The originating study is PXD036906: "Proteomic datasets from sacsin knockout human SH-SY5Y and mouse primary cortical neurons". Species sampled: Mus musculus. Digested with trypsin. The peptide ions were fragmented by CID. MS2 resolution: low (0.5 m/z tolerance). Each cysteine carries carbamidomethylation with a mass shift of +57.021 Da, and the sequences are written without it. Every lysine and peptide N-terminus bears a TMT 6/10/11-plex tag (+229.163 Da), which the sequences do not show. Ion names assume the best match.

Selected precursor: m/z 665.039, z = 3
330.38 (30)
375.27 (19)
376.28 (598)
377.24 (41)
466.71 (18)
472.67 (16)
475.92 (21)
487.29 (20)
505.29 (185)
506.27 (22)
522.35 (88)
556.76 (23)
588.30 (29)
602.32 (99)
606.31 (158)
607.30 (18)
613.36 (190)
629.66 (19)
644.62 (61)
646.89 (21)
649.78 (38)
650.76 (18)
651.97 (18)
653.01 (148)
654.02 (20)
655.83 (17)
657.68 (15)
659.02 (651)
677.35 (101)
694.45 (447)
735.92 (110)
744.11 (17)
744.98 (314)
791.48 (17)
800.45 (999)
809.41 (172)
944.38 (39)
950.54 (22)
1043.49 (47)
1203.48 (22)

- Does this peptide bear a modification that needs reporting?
  None.

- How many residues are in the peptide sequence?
  Number of residues: 15.

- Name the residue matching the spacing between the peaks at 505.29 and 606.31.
  The observed gap, 101.02, agrees with the residue mass of threonine (T), 101.05.

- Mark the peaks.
  b14-H2O++ = 800.45; y1 = 376.28; b12++ = 694.45; b13++ = 744.98; y2 = 505.29; b14++ = 809.41; y3 = 606.31; b13-H2O++ = 735.92; y4 = 677.35; b10++ = 602.32; b9++ = 522.35; b9 = 1043.49; y1 isotope = 377.24; b8 = 944.38; b11-H2O++ = 649.78; y3-H2O = 588.30; y6 = 950.54; b10 = 1203.48; y2 isotope = 506.27; y6++ = 475.92; y3 isotope = 607.30

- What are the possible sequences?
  {"IGEGSTGIVCIATEK": 0.99}

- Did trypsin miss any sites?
  No, none.

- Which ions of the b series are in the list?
  b8, b9, b10, b12, b13 and b14.

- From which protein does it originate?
  Serine/threonine-protein kinase PAK 5 (Pak5, Q8C015), residues 455 to 469.

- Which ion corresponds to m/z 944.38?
  The peak at m/z 944.38 belongs to b8, i.e. the first 8 residues (IGEGSTGI), charge 1+.